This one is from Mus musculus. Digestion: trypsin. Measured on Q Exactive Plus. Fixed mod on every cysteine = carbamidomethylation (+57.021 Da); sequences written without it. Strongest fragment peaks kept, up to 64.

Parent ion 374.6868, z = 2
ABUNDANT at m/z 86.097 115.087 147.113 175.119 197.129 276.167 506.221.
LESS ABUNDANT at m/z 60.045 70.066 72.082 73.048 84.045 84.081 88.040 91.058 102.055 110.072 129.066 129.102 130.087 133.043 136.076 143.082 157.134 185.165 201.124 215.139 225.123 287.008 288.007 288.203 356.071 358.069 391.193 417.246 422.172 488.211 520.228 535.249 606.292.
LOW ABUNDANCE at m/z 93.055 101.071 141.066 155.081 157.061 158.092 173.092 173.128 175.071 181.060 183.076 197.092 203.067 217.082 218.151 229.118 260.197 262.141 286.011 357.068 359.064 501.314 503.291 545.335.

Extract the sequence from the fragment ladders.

Converting the precursor at m/z 374.6868 (2+) to neutral mass gives 747.359 Da.

Beginning at water plus a proton (19.018), read the y ions from the C-terminus:
y1 147.113: +128.095 = K
y2 262.141: +115.028 = D
y3 422.172: +160.031 = C(+57.02)
y5 606.292: +184.120 = possibly A + L/I (order not shown)
From the end of the y ladder to the whole peptide (MH+): 142.07 = a mass that would fit A + A

That gives {142.07}{184.120}CDK; these steps do not settle the rest.

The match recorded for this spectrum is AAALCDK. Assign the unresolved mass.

142.07 Da is AA, whose residues add up to 142.074.
184.120 Da is AL, whose residues add up to 184.121.
Calculated mass 747.359 Da; observed 747.359 Da.

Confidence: near certain, 98%
Fragment assignments: y1 = 147.113, y2 = 262.141, y3 = 422.172, y5 = 606.292, b2 = 143.082, y1-18 = 129.102, y1-17 = 130.087, a2 = 115.087, imm K-17 = 84.081, imm L/I = 86.097, imm D = 88.040, imm C(cam) = 133.043